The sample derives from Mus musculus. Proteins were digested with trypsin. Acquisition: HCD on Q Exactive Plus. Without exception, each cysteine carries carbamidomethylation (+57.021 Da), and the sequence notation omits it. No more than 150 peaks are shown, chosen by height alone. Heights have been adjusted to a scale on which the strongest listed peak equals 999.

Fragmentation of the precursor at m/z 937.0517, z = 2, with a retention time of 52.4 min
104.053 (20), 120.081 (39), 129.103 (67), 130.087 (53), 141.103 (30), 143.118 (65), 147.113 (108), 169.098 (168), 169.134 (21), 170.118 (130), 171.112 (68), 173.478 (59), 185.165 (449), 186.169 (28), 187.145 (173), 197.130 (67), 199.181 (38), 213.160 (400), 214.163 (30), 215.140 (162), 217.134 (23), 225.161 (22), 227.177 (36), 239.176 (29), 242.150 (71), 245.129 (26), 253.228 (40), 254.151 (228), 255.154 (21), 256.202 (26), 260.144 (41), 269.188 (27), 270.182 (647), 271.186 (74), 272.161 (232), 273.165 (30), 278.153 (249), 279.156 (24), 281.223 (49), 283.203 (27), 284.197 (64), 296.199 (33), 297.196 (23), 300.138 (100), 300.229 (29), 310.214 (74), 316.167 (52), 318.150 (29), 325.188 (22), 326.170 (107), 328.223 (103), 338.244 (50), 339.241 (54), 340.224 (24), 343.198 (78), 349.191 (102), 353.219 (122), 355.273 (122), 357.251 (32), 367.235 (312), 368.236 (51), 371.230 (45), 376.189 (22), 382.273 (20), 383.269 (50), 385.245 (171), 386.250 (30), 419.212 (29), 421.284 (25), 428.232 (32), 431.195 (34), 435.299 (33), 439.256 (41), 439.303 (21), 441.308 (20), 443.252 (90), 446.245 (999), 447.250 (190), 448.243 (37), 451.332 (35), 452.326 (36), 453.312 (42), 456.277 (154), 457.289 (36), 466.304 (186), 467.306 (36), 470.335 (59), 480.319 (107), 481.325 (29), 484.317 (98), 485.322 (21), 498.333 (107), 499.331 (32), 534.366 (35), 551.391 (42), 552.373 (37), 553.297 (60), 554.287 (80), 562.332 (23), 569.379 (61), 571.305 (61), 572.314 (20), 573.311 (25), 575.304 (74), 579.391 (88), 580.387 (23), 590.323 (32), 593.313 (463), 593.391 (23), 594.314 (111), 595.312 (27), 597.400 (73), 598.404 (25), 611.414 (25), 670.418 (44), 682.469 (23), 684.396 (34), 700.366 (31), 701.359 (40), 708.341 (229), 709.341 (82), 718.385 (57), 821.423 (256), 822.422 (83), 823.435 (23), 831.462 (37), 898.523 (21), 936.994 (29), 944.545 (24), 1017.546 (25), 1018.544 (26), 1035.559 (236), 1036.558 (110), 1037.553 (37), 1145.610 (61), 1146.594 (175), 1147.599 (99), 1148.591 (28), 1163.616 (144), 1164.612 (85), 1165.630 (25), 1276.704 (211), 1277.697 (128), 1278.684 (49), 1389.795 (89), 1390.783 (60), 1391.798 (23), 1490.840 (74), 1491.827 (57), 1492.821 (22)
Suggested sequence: VLGLTLLQK[hydroxyisobutyryl]LDFPAMK - 0.90
Modifications: hydroxyisobutyrylation on K9; Chemical formula: C88H149N19O23S; Cleavages seen: 14 of 15; Protein match: Lactoylglutathione lyase (Glo1, Q9CPU0); Precursor neutral mass: 1872.089 Da
Annotation:
m/z 147.113: y1
m/z 278.153: y2
m/z 349.191: y3
m/z 446.245: y4
m/z 593.313: y5
m/z 708.341: y6
m/z 821.423: y7
m/z 1035.559: y8
m/z 1163.616: y9
m/z 1276.704: y10
m/z 1389.795: y11
m/z 1490.840: y12
m/z 213.160: b2
m/z 270.182: b3
m/z 383.269: b4
m/z 484.317: b5
m/z 597.400: b6
m/z 129.103: y1-H2O
m/z 130.087: y1-NH3
m/z 260.144: y2-H2O
m/z 428.232: y4-H2O
m/z 1017.546: y8-H2O
m/z 1145.610: y9-H2O
m/z 1146.594: y9-NH3
m/z 573.311: y9-H2O 2+
m/z 466.304: b5-H2O
m/z 579.391: b6-H2O
m/z 185.165: a2
m/z 355.273: a4
m/z 141.103: PA-CO internal
m/z 143.118: LG-CO internal
m/z 169.098: PA internal
m/z 171.112: LG internal
m/z 187.145: LT-CO internal
m/z 197.130: LT-H2O internal
m/z 199.181: LL-CO internal
m/z 215.140: LT internal
m/z 217.134: FP-CO internal
m/z 227.177: LL internal
m/z 242.150: LQ internal
m/z 245.129: FP internal
m/z 254.151: GLT-H2O internal
m/z 272.161: GLT internal
m/z 284.197: LGL internal
m/z 300.138: PAM internal
m/z 300.229: K[hydroxyisobutyryl]L-CO internal
m/z 316.167: FPA internal
m/z 328.223: K[hydroxyisobutyryl]L internal
m/z 343.198: QK[hydroxyisobutyryl] internal
m/z 376.189: LDF internal
m/z 385.245: LGLT internal
m/z 431.195: DFPA internal
m/z 441.308: LTLL internal
m/z 443.252: K[hydroxyisobutyryl]LD internal
m/z 590.323: K[hydroxyisobutyryl]LDF internal
m/z 104.053: M immonium
m/z 120.081: F immonium
m/z 186.169: a2 M+1
m/z 214.163: b2 M+1
m/z 255.154: GLT-H2O internal M+1
m/z 271.186: b3 M+1
m/z 273.165: GLT internal M+1
m/z 279.156: y2 M+1
m/z 386.250: LGLT internal M+1
m/z 447.250: y4 M+1
m/z 467.306: b5-H2O M+1
m/z 485.322: b5 M+1
m/z 594.314: y5 M+1
m/z 595.312: y5 M+2
m/z 598.404: b6 M+1
m/z 709.341: y6 M+1
m/z 822.422: y7 M+1
m/z 1018.544: y8-H2O M+1
m/z 1036.558: y8 M+1
m/z 1037.553: y8 M+2
m/z 1147.599: y9-NH3 M+1
m/z 1164.612: y9 M+1
m/z 1277.697: y10 M+1